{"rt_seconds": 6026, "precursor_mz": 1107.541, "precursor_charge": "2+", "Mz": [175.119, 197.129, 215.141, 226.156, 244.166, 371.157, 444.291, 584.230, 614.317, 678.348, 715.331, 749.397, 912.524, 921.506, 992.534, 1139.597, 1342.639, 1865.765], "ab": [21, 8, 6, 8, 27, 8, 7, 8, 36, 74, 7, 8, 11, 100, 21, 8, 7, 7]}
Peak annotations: 244.17 [y2 +PK] | 614.32 [y6] | 921.51 [y9 +PPL] | 992.53 [y10 +A] | 1139.60 [y11 +F] | 715.33 [b8] | 226.16 [y2-H2O] | 584.23 [b7-H2O] | 371.16 [int(PTGD)]
Proposed peptide: TGAGADELSSWFAPPLPTGDPK - 90%
Share of listed intensity explained: 60%
Observed mass: 2213.067 Da

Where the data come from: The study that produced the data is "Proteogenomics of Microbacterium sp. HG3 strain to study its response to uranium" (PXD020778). The sample under study is from Microbacterium sp. The sample: strain: HG3. Protein digestion was performed with trypsin. These spectra were measured on Q Exactive HF.